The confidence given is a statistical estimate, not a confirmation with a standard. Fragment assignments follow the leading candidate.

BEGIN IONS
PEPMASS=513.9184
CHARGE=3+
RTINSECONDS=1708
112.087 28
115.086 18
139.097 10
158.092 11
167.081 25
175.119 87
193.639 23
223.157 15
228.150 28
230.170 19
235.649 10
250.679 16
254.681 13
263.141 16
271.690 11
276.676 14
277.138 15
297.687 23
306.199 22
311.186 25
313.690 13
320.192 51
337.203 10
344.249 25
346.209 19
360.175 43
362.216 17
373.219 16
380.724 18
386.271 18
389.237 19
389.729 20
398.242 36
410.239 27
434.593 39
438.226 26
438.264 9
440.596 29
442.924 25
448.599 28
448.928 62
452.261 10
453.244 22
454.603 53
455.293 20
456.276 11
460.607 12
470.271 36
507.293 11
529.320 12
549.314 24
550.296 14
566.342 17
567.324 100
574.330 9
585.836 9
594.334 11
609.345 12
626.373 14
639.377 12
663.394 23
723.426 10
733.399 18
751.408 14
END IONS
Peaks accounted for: 112.087 R-17 immonium, 158.092 y1-17, 175.119 y1, 193.639 b1^2, 228.150 b2-98^2, 230.170 intact tag, 276.676 b3-98^2, 277.138 b2^2, 313.690 y5^2, 360.175 b4-98^2, 362.216 y6^2, 386.271 b1, 452.261 internal PPTR, 455.293 b2-98, 529.320 y4, 549.314 internal PPPTR, 609.345 y5-17, 626.373 y5, 723.426 y6
Candidate sequences:
- [+229.1629]-RS[+79.9663]PS[+79.9663]PPPTRR - 99%
Elemental formula: C56[13C]4H105N20[15N]O22P2; Cleavages seen: 6 of 9; Protein's organism: Homo sapiens; Precursor neutral mass: 1538.733 Da; Stretches of unproven order: P3-S4, P7-R9

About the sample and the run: The sample comes from Homo sapiens. Recorded for this sample: strain: KKU-055; material: biliary tract cancer cells; extract: IMAC phosphopeptide enrichment. Digestion protease: trypsin. MS instrument: Q Exactive.